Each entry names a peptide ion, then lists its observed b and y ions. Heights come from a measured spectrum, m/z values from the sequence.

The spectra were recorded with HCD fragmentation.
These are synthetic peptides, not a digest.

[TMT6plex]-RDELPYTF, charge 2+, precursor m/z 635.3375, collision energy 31
166.086 40 y1+
267.134 67 y2+
372.216 37 b4++
386.271 6 b1+
420.742 98 b5++
501.298 31 b2+
502.274 100 b6++
527.250 28 y4+
552.798 87 b7++
630.341 51 b3+
640.334 10 y5+
743.425 66 b4+
840.478 4 b5+
1003.541 49 b6+
1104.589 7 b7+

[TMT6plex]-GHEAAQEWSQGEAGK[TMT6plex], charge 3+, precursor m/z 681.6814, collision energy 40
212.629 8 b2++
217.152 1 y2++
277.150 56 b3++
287.192 11 b1+
312.669 100 b4++
348.187 47 b5++
376.276 27 y1+
412.217 56 b6++
424.251 52 b2+
433.297 88 y2+
476.738 34 b7++
504.334 88 y3+
553.293 75 b3+
569.778 3 b8++
613.294 7 b9++
624.330 79 b4+
633.377 23 y4+
690.398 83 y5+
695.367 86 b5+
818.457 14 y6+
823.426 47 b6+
905.489 25 y7+
952.469 46 b7+
1091.568 4 y8+
1138.548 2 b8+

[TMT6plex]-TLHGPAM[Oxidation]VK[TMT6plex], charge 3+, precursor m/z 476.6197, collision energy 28
291.184 36 b3++
311.693 8 y3++
319.695 62 b4++
331.218 13 b1+
347.212 3 y4++
368.221 26 b5++
376.276 100 y1+
395.738 59 y5++
403.740 71 b6++
424.249 66 y6++
444.302 60 b2+
475.344 85 y2+
492.779 4 y7++
526.792 7 b8++
581.361 88 b3+
622.380 30 y3+
638.382 57 b4+
693.417 17 y4+
790.469 5 y5+
806.472 2 b6+
847.491 3 y6+

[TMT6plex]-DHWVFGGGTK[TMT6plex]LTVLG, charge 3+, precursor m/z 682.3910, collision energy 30
189.123 15 y2+
241.632 2 b2++
288.192 2 y3+
334.671 100 b3++
345.197 4 b1+
384.206 89 b4++
457.740 33 b5++
482.256 59 b2+
486.250 21 b6++
514.761 12 b7++
543.272 10 b8++
593.796 8 b9++
639.885 2 y11++
668.335 29 b3+
767.404 39 b4+
772.425 17 b10++
828.967 17 b11++
859.581 6 y6+
879.491 21 b12++
914.472 9 b5+
929.025 21 b13++
971.494 5 b6+
1017.651 7 y8+
1074.672 11 y9+
1131.693 25 y10+
1278.762 29 y11+

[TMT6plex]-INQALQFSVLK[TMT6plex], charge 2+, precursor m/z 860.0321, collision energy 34
343.254 69 b1+
376.276 100 y1+
457.297 34 b2+
489.360 60 y2+
585.356 42 b3+
588.428 23 y3+
656.393 57 b4+
675.460 40 y4+
769.477 39 b5+
822.529 37 y5+
897.536 35 b6+
950.587 23 y6+
1044.604 15 b7+
1063.671 14 y7+
1131.636 9 b8+
1134.708 11 y8+
1230.704 7 b9+
1262.767 4 y9+
1343.788 5 b10+
1376.810 8 y10+